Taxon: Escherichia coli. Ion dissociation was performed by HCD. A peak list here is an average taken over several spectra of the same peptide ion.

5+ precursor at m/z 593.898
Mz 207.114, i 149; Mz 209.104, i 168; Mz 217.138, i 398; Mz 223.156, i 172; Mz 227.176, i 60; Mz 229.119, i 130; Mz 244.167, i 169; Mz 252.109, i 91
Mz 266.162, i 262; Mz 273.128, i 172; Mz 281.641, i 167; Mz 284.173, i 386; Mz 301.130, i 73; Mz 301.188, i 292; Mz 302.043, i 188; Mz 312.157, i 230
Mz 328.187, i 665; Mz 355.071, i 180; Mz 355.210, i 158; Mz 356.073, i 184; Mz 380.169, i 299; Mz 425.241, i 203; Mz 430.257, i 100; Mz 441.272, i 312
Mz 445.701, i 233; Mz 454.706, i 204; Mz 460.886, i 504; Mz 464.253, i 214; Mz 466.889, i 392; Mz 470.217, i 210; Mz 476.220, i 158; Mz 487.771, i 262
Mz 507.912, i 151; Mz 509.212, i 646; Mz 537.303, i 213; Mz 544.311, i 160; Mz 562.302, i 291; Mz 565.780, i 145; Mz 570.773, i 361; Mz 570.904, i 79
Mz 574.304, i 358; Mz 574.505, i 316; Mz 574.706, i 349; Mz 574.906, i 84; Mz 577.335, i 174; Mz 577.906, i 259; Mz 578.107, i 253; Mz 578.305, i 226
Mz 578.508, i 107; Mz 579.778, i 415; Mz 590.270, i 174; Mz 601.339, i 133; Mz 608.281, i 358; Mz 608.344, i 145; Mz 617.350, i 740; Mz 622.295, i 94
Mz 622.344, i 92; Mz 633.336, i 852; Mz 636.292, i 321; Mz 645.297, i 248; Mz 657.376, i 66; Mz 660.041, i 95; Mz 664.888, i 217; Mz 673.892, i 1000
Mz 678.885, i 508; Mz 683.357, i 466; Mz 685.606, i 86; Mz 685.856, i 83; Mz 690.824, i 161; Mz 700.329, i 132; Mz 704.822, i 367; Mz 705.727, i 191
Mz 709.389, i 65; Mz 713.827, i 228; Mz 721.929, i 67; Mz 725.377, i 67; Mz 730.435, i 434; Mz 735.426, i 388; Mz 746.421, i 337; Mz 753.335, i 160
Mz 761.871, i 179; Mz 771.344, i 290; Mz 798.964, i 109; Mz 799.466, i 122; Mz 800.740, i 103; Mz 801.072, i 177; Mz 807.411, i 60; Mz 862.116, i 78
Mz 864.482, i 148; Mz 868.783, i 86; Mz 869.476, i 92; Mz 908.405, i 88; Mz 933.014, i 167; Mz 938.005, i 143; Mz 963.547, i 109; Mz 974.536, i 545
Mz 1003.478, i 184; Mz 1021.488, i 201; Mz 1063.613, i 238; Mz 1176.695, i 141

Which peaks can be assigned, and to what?
y2 (284.17) | y3 (355.21) | y9 (963.55) | y12²⁺ (617.35) | y13²⁺ (673.89) | y14²⁺ (730.44) | y15²⁺ (798.96) | y16²⁺ (864.48) | y17²⁺ (933.01) | y17³⁺ (622.34) | y18³⁺ (660.04) | b3 (252.11) | b4 (380.17) | b5 (509.21) | b6 (608.28) | b7 (771.34) | y2-H2O (266.16) | y8-NH3²⁺ (425.24) | b6-H2O (590.27) | b7-H2O (753.34) | p-H3PO4⁵⁺ (574.30) | p-H3PO4⁵⁺+i (574.51) | p-H3PO4⁵⁺+2i (574.71) | p-H3PO4⁵⁺+3i (574.91) | y15²⁺+i (799.47)

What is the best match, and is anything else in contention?
HGGQEVYH(+79.97)IHMHLLGGRPLGPMLAHK (almost certain)

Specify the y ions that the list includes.
y2, y3, y9, y12, y13, y14, y15, y16, y17 and y18.

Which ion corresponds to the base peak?
m/z 673.892: y13²⁺, the last 13 residues (LGGRPLGPMLAHK), charge 2+.